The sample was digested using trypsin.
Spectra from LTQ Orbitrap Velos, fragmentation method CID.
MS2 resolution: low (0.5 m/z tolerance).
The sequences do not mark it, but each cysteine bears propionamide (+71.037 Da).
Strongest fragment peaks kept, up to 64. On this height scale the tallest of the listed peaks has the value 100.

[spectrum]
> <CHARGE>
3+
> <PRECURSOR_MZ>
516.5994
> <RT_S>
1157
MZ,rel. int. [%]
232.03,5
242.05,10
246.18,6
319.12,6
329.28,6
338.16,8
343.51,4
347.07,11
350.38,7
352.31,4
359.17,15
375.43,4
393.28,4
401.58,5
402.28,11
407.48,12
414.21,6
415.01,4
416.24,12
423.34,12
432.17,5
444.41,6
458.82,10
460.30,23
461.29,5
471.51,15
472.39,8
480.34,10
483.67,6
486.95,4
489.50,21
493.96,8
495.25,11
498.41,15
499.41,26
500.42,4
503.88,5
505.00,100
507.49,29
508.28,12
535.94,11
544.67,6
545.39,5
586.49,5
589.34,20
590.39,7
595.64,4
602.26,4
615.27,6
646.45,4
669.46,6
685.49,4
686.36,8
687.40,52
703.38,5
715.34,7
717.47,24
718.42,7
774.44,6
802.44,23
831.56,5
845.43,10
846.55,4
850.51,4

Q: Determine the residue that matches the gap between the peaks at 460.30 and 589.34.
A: Gap 129.04: glutamate (E), residue mass 129.04.

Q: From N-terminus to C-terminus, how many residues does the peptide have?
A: It has 13 residues.

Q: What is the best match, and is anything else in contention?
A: QKDM[Oxidation]IAQQETIAR 99%

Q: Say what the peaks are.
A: b12^2 = 687.40 | y6 = 717.47 | y4 = 460.30 | y5 = 589.34 | y3 or y6^2 = 359.17 | b7^2 = 416.24 | y7^2 = 423.34 | b9-H2O^2 = 535.94 | y7 = 845.43 | b8^2 = 480.34 | y8^2 = 458.82 | b6-NH3 = 686.36 | y5+i = 590.39 | y6+i = 718.42 | b5-NH3 = 615.27 | y2 = 246.18 | y4+i = 461.29 | b6 = 703.38 | y11^2 = 646.45 | b6^2 = 352.31 | y7+i = 846.55

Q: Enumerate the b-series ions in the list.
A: b6, b7, b8 and b12.

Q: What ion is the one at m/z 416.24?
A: The ion at m/z 416.24 is b7^2, corresponding to the first 7 residues (QKDMIAQ), charge 2+.